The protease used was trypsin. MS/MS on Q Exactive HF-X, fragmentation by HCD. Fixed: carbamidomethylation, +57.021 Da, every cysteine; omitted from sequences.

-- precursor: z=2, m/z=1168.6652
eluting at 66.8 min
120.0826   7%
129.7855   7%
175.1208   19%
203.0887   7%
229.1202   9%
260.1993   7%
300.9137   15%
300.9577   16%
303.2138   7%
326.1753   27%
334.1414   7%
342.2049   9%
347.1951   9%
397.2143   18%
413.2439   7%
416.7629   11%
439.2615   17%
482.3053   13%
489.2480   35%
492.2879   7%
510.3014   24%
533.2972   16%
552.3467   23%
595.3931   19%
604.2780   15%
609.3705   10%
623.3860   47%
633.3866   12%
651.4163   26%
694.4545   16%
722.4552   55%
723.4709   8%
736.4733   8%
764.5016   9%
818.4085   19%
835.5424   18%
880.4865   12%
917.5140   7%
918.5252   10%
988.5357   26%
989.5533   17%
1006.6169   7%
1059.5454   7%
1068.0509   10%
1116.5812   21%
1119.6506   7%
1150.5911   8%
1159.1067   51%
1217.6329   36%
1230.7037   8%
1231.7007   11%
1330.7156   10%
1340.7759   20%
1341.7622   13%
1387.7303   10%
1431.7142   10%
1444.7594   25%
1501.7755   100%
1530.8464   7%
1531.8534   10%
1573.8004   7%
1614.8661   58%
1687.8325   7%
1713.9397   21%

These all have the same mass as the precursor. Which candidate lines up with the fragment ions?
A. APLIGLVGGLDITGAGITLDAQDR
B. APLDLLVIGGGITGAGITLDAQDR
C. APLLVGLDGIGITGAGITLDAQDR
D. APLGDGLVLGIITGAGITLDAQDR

Option B. Totals of matched b and y ions: 8 for A, 17 for B, 9 for C and 8 for D.

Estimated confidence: high
Peaks accounted for:
  175.1208 y1
  229.1202 LD internal
  326.1753 PLD internal
  342.2049 LDL internal
  397.2143 b4
  439.2615 PLDL internal
  482.3053 a5
  489.2480 y4
  492.2879 b5-H2O
  510.3014 b5
  552.3467 PLDLL internal
  595.3931 a6
  604.2780 y5
  623.3860 b6
  651.4163 PLDLLV internal
  722.4552 b7
  818.4085 y7
  835.5424 b8
  1006.6169 b11
  1116.5812 y11
  1217.6329 y12
  1330.7156 y13
  1387.7303 y14
  1444.7594 y15
  1501.7755 y16
  1614.8661 y17
  1713.9397 y18